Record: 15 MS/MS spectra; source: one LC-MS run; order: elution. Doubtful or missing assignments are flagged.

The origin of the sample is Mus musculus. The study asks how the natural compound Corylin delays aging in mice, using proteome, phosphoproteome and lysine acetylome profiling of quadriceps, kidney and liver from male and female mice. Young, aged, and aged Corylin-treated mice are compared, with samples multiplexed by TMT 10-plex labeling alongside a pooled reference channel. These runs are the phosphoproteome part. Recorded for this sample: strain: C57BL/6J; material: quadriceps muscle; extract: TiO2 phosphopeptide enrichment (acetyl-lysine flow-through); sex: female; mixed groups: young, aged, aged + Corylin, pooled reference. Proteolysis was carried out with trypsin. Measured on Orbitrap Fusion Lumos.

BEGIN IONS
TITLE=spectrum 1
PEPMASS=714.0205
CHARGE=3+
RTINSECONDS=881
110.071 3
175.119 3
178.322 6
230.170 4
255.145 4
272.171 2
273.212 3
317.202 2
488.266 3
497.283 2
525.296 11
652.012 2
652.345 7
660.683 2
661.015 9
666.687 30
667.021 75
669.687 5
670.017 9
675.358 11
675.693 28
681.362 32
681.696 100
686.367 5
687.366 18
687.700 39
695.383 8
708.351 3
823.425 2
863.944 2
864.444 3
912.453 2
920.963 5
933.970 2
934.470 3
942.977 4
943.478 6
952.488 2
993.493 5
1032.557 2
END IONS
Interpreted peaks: 110.07 (immonium H), 175.12 (y(1)), 230.17 (tag ion), 255.15 (y(2)-NH3), 272.17 (y(2)), 317.20 (b(1)), 488.27 (b(3)), 497.28 (y(4)), 525.30 (y(9)++), 681.36 (precursor-H3PO4+++), 686.37 (b(5)), 695.38 (y(6)), 708.35 (precursor-NH3+++), 823.43 (b(6)), 993.49 (b(8)-H3PO4), 1032.56 (y(9)-NH3)
Ranking:
1) [TMT6plex]-SNGPTHTS[Phospho]PTRPTPQPR (moderate, 80%)
2) [TMT6plex]-SNGPTHT[Phospho]SPTRPTPQPR (very weak, 15%)
Localization is not certain.
Protein: Palmdelphin (Palmd, Q9JHU2); Observed mass: 2139.040 Da

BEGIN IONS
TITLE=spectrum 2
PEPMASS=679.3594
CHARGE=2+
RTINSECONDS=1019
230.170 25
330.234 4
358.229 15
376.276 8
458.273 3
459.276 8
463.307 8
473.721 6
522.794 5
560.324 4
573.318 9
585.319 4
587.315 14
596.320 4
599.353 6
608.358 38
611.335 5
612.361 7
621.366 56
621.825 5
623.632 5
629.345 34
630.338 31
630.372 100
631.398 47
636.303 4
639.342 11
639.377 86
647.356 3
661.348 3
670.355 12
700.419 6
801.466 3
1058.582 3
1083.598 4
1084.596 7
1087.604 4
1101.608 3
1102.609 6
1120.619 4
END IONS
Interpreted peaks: 230.17 (tag ion), 330.23 (a(1)), 358.23 (b(1)), 376.28 (y(1)), 459.28 (b(2)), 463.31 (y(2)), 560.32 (b(3)), 629.35 (b(4)-H3PO4), 630.37 (precursor-H3PO4++), 631.40 (y(4)), 670.36 (precursor-H2O++), 700.42 (y(5)-H3PO4), 801.47 (y(6)-H3PO4)
Ranking:
1) [TMT6plex]-QTTS[Phospho]PASK[TMT6plex] (very strong, 98%)
Protein: Nucleolar transcription factor 1 (Ubtf, P25976); Observed mass: 1356.704 Da; Residues the ladder does not order: P5-A6

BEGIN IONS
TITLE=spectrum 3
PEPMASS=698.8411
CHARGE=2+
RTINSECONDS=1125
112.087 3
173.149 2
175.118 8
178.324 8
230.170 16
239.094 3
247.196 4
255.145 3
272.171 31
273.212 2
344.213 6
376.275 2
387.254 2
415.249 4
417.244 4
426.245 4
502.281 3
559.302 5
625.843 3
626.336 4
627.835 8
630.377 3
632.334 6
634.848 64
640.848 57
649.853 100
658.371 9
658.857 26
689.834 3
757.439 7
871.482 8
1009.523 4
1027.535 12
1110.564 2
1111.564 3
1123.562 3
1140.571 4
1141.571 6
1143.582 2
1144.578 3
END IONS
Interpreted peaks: 112.09 (immonium R-NH3), 175.12 (y(1)), 230.17 (tag ion), 255.15 (y(2)-NH3), 272.17 (y(2)), 344.21 (b(1)), 387.25 (a(2)), 415.25 (b(2)), 502.28 (b(3)), 559.30 (b(4)), 630.38 (a(5)), 649.85 (precursor-H3PO4++), 658.37 (b(5)), 689.83 (precursor-H2O++), 757.44 (b(6)), 871.48 (b(7)), 1027.54 (b(9)-H3PO4)
Ranking:
1) [TMT6plex]-NASGVVNSS[Phospho]PR (strong, 90%)
2) [TMT6plex]-NASGVVNS[Phospho]SPR (very weak, 10%)
Localization is not certain.
Protein: Macoilin (Maco1, Q7TQE6); Observed mass: 1395.668 Da; Residues the ladder does not order: S8-S9

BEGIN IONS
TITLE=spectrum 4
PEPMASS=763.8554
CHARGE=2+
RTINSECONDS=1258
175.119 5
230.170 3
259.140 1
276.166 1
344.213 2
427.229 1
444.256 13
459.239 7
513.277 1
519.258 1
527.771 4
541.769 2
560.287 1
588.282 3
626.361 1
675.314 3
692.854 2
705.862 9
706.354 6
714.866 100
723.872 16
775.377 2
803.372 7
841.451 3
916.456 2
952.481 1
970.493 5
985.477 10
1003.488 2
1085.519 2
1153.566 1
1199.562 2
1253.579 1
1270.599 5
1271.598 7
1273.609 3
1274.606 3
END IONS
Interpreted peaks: 175.12 (y(1)), 230.17 (tag ion), 259.14 (y(2)-NH3), 276.17 (y(2)), 344.21 (b(1)), 427.23 (y(4)-NH3), 444.26 (y(4)), 459.24 (b(2)), 513.28 (y(5)-H3PO4), 560.29 (a(3)), 588.28 (b(3)), 626.36 (y(6)-H3PO4), 675.31 (b(4)), 714.87 (precursor-H3PO4++), 775.38 (a(5)), 803.37 (b(5)), 841.45 (y(8)-H3PO4), 916.46 (b(6)), 970.49 (y(9)-H3PO4), 985.48 (b(7)-H3PO4), 1085.52 (y(10)-H3PO4), 1153.57 (b(9)-H3PO4)
Ranking:
1) [TMT6plex]-NDESQLS[Phospho]PATR (very strong, 99%)
Protein: Plectin (Plec, Q9QXS1); Observed mass: 1525.696 Da; Residues the ladder does not order: P8-A9

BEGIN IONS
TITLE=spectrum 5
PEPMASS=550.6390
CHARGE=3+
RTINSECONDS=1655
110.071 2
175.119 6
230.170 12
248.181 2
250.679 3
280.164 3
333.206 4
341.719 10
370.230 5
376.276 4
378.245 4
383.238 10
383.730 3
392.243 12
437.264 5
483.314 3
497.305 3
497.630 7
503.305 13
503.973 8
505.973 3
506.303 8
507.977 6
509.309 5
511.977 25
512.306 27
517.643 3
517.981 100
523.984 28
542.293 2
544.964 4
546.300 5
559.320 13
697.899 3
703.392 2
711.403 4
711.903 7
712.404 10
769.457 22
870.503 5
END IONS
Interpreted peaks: 175.12 (y(1)), 230.17 (tag ion), 280.16 (y(5)++), 341.72 (b(4)-H3PO4++), 392.24 (b(5)-H3PO4++), 517.98 (precursor-H3PO4+++), 542.29 (y(5)-NH3), 544.96 (precursor-NH3+++), 546.30 (b(7)++), 559.32 (y(5)), 769.46 (y(7)), 870.50 (y(8))
Ranking:
1) [TMT6plex]-RRAS[Phospho]TPLPLSSR (strong, 90%)
Protein: GTP-binding protein REM 1 (Rem1, O35929); Observed mass: 1648.895 Da; Residues the ladder does not order: R1-S4, P6-L7, P8-S11

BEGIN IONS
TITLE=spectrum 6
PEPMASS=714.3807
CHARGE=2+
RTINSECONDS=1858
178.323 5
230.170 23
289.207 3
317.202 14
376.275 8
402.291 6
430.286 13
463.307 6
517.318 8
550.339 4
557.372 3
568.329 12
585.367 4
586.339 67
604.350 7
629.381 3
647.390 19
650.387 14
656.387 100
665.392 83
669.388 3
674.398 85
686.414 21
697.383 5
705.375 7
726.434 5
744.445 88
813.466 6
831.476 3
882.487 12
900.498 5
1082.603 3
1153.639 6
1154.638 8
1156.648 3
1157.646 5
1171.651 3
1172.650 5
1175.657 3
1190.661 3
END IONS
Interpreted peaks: 230.17 (tag ion), 289.21 (a(1)), 317.20 (b(1)), 376.28 (y(1)), 402.29 (a(2)), 430.29 (b(2)), 463.31 (y(2)), 517.32 (b(3)), 550.34 (y(3)), 586.34 (b(4)-H3PO4), 629.38 (y(4)-H2O), 647.39 (y(4)), 665.39 (precursor-H3PO4++), 705.38 (precursor-H2O++), 726.43 (y(5)-H2O), 744.45 (y(5)), 813.47 (y(6)-H3PO4), 900.50 (y(7)-H3PO4)
Ranking:
1) [TMT6plex]-SLSS[Phospho]PPSSK[TMT6plex] (very strong, 98%)
Observed mass: 1426.747 Da; Residues the ladder does not order: none

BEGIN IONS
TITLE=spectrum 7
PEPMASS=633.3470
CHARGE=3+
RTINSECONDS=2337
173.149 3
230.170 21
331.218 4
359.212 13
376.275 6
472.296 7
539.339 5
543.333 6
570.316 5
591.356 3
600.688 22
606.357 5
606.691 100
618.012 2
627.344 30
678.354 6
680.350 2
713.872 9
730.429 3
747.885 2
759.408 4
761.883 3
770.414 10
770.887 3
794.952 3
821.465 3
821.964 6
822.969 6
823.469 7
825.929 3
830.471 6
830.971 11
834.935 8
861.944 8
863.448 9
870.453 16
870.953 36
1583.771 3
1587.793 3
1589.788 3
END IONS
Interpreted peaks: 230.17 (tag ion), 331.22 (a(1)), 359.21 (b(1)), 376.28 (y(1)), 472.30 (b(2)), 539.34 (y(2)), 543.33 (b(3)), 570.32 (y(4)++), 600.69 (precursor-H3PO4+++), 627.34 (precursor-H2O+++), 678.35 (y(6)++), 680.35 (b(7)++), 713.87 (y(7)++), 759.41 (b(5)), 761.88 (b(8)++), 770.41 (y(8)++)
Ranking:
1) [TMT6plex]-EIASEY[Phospho]K[TMT6plex]YK[TMT6plex] (very strong, 99%)
Protein: Nebulin (Neb, A0A571BF58); Observed mass: 1897.019 Da; Residues the ladder does not order: S4-E5, Y6-K7

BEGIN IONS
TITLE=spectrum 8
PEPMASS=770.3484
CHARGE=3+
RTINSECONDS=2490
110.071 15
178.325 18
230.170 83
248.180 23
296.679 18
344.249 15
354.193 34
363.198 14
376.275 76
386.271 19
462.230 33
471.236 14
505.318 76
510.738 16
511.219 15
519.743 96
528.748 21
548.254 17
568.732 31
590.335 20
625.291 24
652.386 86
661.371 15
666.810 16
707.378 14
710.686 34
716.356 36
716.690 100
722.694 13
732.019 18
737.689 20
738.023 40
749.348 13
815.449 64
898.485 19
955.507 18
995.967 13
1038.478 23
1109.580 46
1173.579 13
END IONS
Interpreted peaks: 110.07 (immonium H), 230.17 (tag ion), 296.68 (b(3)-H3PO4++), 354.19 (b(4)-H3PO4++), 376.28 (y(1)), 386.27 (b(1)), 462.23 (b(6)-H3PO4++), 505.32 (y(2)), 511.22 (b(6)++), 519.74 (b(7)-H3PO4++), 548.25 (b(8)-H3PO4++), 568.73 (b(7)++), 625.29 (b(10)-H3PO4++), 652.39 (y(3)), 707.38 (b(4)-H3PO4), 737.69 (precursor-H3PO4+++), 738.02 (precursor-H3PO4+++ isotope), 815.45 (y(4)), 898.49 (y(5)-CH4SO), 955.51 (y(6)-CH4SO), 1038.48 (b(7)-H3PO4), 1109.58 (y(8)-CH4SO), 1173.58 (y(8))
Ranking:
1) [TMT6plex]-RHS[Phospho]DTDDGPGM[Oxidation]YFEK[TMT6plex] (very strong, 98%)
Protein: Cardiomyopathy-associated protein 5 (Cmya5, Q70KF4); Observed mass: 2308.023 Da; Residues the ladder does not order: H2-D6, G8-M11

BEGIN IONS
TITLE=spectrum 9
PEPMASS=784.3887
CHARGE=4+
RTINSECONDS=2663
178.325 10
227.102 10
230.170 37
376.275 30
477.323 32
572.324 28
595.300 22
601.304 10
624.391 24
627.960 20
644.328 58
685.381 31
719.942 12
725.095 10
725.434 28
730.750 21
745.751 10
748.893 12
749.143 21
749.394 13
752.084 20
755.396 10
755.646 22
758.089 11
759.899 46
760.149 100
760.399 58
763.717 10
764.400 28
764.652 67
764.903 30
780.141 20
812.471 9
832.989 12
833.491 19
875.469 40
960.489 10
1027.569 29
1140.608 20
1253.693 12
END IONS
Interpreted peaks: 230.17 (tag ion), 376.28 (y(1)), 477.32 (y(2)), 572.32 (b(4)), 601.30 (b(10)-NH3++), 624.39 (y(3)), 627.96 (b(16)+++), 644.33 (b(11)-H3PO4++), 725.43 (y(4)), 759.90 (precursor-H3PO4++++), 760.15 (precursor-H3PO4++++ isotope), 760.40 (precursor-H3PO4++++ 2nd isotope), 780.14 (precursor-NH3++++), 812.47 (y(5)), 875.47 (y(15)++), 1140.61 (y(9)), 1253.69 (y(10))
Ranking:
1) [TMT6plex]-GLGDQSSSRTS[Phospho]PGRADLPGSSSTFTK[TMT6plex] (moderate, 70%)
2) [TMT6plex]-GLGDQS[Phospho]SSRTSPGRADLPGSSSTFTK[TMT6plex] (very weak, 10%)
3) something unlisted (very weak, 20%)
Localization is not certain.
Observed mass: 3133.526 Da

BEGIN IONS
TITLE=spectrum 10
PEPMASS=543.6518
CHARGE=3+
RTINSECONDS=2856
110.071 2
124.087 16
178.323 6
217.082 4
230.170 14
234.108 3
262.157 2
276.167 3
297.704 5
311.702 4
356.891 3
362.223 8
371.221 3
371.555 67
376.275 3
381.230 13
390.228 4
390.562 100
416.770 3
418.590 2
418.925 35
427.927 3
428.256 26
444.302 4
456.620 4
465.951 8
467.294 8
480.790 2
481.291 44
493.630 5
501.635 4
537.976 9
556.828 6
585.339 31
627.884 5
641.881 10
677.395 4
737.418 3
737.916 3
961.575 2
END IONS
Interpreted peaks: 110.07 (immonium H), 230.17 (tag ion), 276.17 (y(2)), 537.98 (precursor-NH3+++), 677.40 (b(10)++)
Ranking:
1) [TMT6plex]-FALTVIRHGETR (weak, 60%)
2) something unlisted (weak, 40%)
Observed mass: 1627.934 Da

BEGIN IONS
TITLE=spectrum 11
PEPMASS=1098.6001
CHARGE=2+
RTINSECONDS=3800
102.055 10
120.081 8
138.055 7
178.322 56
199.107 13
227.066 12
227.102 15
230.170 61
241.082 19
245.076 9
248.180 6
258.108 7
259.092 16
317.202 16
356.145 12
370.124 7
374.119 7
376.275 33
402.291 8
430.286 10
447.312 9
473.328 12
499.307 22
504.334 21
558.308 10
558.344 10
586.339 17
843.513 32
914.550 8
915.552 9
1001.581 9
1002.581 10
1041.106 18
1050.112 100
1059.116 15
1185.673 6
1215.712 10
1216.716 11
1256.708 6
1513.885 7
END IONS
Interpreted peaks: 102.06 (immonium E), 230.17 (tag ion), 258.11 (internal-EGA), 317.20 (b(1)), 376.28 (y(1)), 402.29 (a(2)), 430.29 (b(2)), 447.31 (y(2)), 499.31 (b(3)-H3PO4), 504.33 (y(3)), 586.34 (b(4)-H3PO4), 843.51 (y(6)), 914.55 (y(7)), 915.55 (y(7) isotope), 1001.58 (y(8)), 1002.58 (y(8) isotope), 1215.71 (y(10)), 1216.72 (y(10) isotope)
Ranking:
1) [TMT6plex]-SLS[Phospho]SPTVTLSAPLEGAK[TMT6plex] (weak, 55%)
2) [TMT6plex]-SLSS[Phospho]PTVTLSAPLEGAK[TMT6plex] (weak, 40%)
Localization is not certain.
Protein: E3 ubiquitin-protein ligase NEDD4-like (Nedd4l, Q8CFI0); Observed mass: 2195.186 Da

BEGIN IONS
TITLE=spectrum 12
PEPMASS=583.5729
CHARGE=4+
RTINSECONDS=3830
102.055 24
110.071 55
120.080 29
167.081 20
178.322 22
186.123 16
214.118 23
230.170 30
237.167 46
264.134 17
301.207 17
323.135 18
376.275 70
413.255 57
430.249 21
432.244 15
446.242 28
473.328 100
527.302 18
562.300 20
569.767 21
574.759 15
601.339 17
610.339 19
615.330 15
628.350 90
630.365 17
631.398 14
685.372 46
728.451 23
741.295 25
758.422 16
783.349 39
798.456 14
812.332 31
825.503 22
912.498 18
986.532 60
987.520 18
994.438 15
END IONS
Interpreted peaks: 102.06 (immonium E), 230.17 (tag ion), 237.17 (y(2)++), 376.28 (y(1)), 413.26 (y(6)++), 473.33 (y(2)), 631.40 (y(4)), 685.37 (b(5)-H3PO4), 728.45 (y(5)), 783.35 (b(5)), 798.46 (b(6)-H3PO4), 825.50 (y(6)), 912.50 (b(7)-H3PO4)
Ranking:
1) [TMT6plex]-SIS[Phospho]GEINVNVIAPPSAPK[TMT6plex] (moderate, 75%)
2) [TMT6plex]-S[Phospho]ISGEINVNVIAPPSAPK[TMT6plex] (very weak, 15%)
Localization is not certain.
Protein: Titin (Ttn, A2ASS6); Observed mass: 2330.262 Da

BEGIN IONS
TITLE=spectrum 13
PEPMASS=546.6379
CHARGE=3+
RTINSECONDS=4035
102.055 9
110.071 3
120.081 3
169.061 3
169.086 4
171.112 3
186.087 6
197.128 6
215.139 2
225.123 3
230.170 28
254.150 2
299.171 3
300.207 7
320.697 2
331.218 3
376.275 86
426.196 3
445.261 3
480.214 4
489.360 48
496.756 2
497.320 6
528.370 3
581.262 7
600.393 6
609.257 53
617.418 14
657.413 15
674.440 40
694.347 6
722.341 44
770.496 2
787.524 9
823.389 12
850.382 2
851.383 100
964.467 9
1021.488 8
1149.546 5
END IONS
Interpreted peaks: 102.06 (immonium E), 171.11 (internal-IG), 186.09 (internal-GQ), 230.17 (tag ion), 299.17 (internal-IGQ), 331.22 (b(1)), 376.28 (y(1)), 480.21 (b(2)), 489.36 (y(2)), 581.26 (a(3)), 600.39 (y(3)-NH3), 609.26 (b(3)), 617.42 (y(3)), 657.41 (y(4)-NH3), 674.44 (y(4)), 694.35 (a(4)), 722.34 (b(4)), 770.50 (y(5)-NH3), 787.52 (y(5)), 823.39 (a(5)), 851.38 (b(5)), 964.47 (b(6)), 1021.49 (b(7)), 1149.55 (b(8))
Ranking:
1) [TMT6plex]-TC[Methylthio]EIEIGQLK[TMT6plex] (very strong, 99%)
Protein: Titin (Ttn, A2ASS6); Observed mass: 1636.892 Da; Residues the ladder does not order: none

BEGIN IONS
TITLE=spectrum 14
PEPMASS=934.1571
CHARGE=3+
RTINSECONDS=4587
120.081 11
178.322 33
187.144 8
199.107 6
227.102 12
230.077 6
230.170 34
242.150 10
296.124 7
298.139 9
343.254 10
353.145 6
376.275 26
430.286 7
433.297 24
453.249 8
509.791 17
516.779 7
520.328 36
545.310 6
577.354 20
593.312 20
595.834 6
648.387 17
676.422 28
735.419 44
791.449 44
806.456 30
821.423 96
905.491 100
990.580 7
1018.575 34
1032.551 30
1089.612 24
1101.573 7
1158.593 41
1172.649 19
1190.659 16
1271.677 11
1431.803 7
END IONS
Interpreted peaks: 120.08 (immonium F), 199.11 (internal-PE-CO), 227.10 (internal-PE), 230.08 (internal-DN), 230.17 (tag ion), 242.15 (internal-LQ), 298.14 (internal-PEA), 343.25 (b(1)), 376.28 (y(1)), 430.29 (b(2)), 433.30 (y(2)), 516.78 (y(8)++), 520.33 (y(3)), 577.35 (b(3)), 648.39 (y(4)), 676.42 (b(4)), 735.42 (y(5)), 791.45 (b(5)), 806.46 (y(6)), 905.49 (b(6)), 990.58 (a(7)), 1018.58 (b(7)), 1032.55 (y(8)), 1089.61 (b(8)), 1101.57 (y(9)-H3PO4), 1158.59 (y(10)-H3PO4), 1172.65 (b(9)-H2O), 1190.66 (b(9)), 1271.68 (y(11)-H3PO4), 1431.80 (b(11))
Ranking:
1) [TMT6plex]-ISFVDNIATLQLGS[Phospho]PEASQSGK[TMT6plex] (very strong, 99%)
Protein: Titin (Ttn, A2ASS6); Observed mass: 2799.449 Da; Residues the ladder does not order: L10-Q11, L12-S14, P15-E16

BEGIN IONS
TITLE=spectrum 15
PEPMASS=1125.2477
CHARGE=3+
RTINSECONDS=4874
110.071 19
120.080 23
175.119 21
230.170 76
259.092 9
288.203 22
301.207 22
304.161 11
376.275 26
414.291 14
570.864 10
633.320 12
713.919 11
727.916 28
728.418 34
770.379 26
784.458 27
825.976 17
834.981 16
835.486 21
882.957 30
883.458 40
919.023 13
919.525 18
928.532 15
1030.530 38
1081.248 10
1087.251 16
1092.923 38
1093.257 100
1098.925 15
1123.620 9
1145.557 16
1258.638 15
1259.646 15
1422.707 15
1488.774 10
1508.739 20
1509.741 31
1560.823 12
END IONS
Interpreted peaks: 110.07 (immonium H), 120.08 (immonium F), 175.12 (y(1)), 230.17 (tag ion), 301.21 (b(1)), 304.16 (y(2)), 414.29 (b(2)), 633.32 (y(5)), 727.92 (b(10)-H3PO4++), 728.42 (b(10)-H3PO4++ isotope), 770.38 (y(6)), 784.46 (b(11)-H3PO4++), 834.98 (b(12)-H3PO4++), 835.49 (b(12)-H3PO4++ isotope), 883.46 (y(7)), 1030.53 (y(8)), 1123.62 (b(17)-H3PO4++), 1145.56 (y(9)), 1258.64 (y(10)), 1259.65 (y(10) isotope), 1508.74 (y(12)), 1509.74 (y(12) isotope)
Ranking:
1) [TMT6plex]-ALGK[TMT6plex]IS[Phospho]EGEELTVSYIDFLHLSEER (very strong, 98%)
Protein: Histone-lysine N-methyltransferase Smyd1 (Smyd1, P97443); Observed mass: 3372.721 Da; Residues the ladder does not order: G3-V13, S14-Y15, L21-E23